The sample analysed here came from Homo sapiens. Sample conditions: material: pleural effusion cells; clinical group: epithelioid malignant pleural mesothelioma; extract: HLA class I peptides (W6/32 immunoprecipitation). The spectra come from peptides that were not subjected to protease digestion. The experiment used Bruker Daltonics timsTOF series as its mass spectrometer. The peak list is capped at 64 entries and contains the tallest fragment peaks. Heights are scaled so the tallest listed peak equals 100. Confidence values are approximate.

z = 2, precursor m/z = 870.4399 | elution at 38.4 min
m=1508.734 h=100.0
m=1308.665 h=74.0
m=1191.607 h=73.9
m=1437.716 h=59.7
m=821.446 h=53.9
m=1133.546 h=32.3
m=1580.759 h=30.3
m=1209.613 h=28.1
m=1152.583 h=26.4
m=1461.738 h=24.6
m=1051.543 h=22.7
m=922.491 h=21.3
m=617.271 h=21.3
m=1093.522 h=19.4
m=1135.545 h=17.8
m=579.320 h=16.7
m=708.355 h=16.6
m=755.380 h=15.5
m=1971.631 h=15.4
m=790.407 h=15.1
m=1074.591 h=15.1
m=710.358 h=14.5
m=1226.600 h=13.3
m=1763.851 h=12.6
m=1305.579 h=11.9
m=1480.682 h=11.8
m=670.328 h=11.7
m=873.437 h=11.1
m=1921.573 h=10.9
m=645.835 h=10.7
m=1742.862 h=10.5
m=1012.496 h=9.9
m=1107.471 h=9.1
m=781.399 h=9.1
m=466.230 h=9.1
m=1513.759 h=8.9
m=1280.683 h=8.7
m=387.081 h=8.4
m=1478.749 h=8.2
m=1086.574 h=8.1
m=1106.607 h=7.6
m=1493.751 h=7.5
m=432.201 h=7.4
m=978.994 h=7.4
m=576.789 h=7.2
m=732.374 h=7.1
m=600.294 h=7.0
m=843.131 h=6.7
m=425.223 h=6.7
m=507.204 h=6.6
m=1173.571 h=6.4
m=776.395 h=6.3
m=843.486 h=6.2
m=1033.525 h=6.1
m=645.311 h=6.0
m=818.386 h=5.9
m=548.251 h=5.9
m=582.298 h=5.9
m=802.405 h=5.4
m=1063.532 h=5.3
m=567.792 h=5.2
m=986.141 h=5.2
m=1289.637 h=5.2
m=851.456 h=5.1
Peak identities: 432.201 [y5], 818.386 [y9], 466.230 [b4], 579.320 [b5], 708.355 [b6], 821.446 [b7], 922.491 [b8], 1051.543 [b9], 1152.583 [b10], 576.789 [b10++], 1209.613 [b11], 1308.665 [b12], 1437.716 [b13], 1508.734 [b14], 790.407 [b15++], 1033.525 [b9-H2O], 1135.545 [b10-NH3], 567.792 [b10-H2O++], 1191.607 [b11-H2O], 645.835 [b12-H2O++], 710.358 [b13-H2O++], 781.399 [b15-H2O++], 1280.683 [a12]
Suggested sequence: HQTVLELTETGVEAAAA (prob. 99%)
Modifications: none | Calculated mass: 1738.8737 Da | Precursor mass error: -4.9 ppm | Intensity explained: 58% | Backbone bonds with an ion: 12 of 16 | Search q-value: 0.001 | Protein: Plasma protease C1 inhibitor (SERPING1, P05155) | Species: Homo sapiens | Observed mass: 1738.865 Da